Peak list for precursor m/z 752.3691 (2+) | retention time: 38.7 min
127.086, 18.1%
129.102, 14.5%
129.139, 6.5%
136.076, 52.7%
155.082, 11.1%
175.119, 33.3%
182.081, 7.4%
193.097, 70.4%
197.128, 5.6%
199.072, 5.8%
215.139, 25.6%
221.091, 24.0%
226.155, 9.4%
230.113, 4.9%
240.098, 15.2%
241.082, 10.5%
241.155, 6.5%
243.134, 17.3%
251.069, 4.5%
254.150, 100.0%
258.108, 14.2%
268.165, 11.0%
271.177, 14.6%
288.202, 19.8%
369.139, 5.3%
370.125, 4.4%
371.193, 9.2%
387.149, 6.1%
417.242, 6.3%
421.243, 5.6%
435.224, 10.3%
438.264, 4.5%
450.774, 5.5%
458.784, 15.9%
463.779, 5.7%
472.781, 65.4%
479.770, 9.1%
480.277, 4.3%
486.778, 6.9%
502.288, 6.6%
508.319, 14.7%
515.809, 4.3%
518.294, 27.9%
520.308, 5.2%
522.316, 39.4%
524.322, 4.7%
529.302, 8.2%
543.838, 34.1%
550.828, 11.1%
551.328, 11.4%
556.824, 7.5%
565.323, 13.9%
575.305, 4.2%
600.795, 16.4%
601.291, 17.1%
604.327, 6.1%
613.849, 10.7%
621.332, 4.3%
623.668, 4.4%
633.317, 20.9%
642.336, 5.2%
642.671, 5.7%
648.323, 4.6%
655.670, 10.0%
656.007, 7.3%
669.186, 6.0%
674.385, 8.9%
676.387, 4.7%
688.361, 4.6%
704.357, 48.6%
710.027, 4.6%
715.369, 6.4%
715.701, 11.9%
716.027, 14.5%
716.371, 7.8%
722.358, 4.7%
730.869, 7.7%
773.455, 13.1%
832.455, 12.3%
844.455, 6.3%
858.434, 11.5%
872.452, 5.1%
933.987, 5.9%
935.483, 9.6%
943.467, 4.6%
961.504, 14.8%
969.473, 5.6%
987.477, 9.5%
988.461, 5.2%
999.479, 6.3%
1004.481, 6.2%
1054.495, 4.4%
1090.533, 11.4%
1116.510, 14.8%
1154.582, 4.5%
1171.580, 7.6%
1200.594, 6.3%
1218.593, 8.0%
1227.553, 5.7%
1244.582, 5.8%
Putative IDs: unassigned
Measured neutral mass: 1502.724 Da

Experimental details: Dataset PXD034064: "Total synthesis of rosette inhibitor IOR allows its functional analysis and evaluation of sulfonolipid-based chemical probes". Cleavage enzyme: trypsin.